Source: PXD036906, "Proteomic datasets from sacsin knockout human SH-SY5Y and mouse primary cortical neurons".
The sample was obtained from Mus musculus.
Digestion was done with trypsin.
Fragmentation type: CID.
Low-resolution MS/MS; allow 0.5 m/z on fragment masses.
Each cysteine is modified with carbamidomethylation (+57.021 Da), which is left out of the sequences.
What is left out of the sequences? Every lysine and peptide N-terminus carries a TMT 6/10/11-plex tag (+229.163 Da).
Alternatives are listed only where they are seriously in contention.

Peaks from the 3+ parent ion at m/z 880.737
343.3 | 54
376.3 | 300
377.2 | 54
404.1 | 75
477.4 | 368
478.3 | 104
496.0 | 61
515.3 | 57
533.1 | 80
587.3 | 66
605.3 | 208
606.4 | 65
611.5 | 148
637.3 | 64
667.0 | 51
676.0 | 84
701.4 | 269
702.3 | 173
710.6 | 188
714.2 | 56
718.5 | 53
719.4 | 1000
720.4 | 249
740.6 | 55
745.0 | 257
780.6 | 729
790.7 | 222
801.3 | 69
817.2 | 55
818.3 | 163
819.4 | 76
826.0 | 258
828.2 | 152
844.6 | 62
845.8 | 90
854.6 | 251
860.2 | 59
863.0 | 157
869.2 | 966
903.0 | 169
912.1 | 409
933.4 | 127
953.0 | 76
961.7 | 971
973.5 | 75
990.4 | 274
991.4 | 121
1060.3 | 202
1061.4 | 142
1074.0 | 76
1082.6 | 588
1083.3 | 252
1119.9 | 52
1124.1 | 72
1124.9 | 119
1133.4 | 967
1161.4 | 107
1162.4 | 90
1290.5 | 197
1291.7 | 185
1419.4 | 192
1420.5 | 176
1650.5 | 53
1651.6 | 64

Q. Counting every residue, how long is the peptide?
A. The peptide is 20 residues long.

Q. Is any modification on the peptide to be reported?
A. Nope.

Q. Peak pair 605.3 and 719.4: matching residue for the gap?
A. The gap comes to 114.1. The residue that fits is asparagine (N), residue mass 114.0.

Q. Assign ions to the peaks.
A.
343.3,b1
376.3,y1
377.2,y1 iso1
477.4,y2
478.3,y2 iso1
515.3,b3
587.3,y3-18
605.3,y3
606.4,y3 iso1
611.5,y9^2
676.0,y10^2
710.6,b11^2
719.4,y4
720.4,y4 iso1
740.6,y11^2
790.7,y12^2 or b12^2
801.3,y5-17
818.3,y5
819.4,y5 iso1
826.0,b13^2
854.6,b14^2
903.0,b15-18^2
912.1,b15^2
933.4,y6
961.7,b16^2
973.5,y7-17
990.4,y7
991.4,y7 iso1
1060.3,b8
1082.6,b18^2
1124.1,b19-18^2
1133.4,b19^2
1161.4,b9
1162.4,b9 iso1
1290.5,b10
1419.4,b11
1420.5,b11 iso1
1650.5,b13
1651.6,b13 iso1

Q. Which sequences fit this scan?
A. IGDGEDDETEECAGDVNQTK 99%

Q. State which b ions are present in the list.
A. b1, b3, b8, b9, b10, b11, b13, b14, b15, b16, b18 and b19.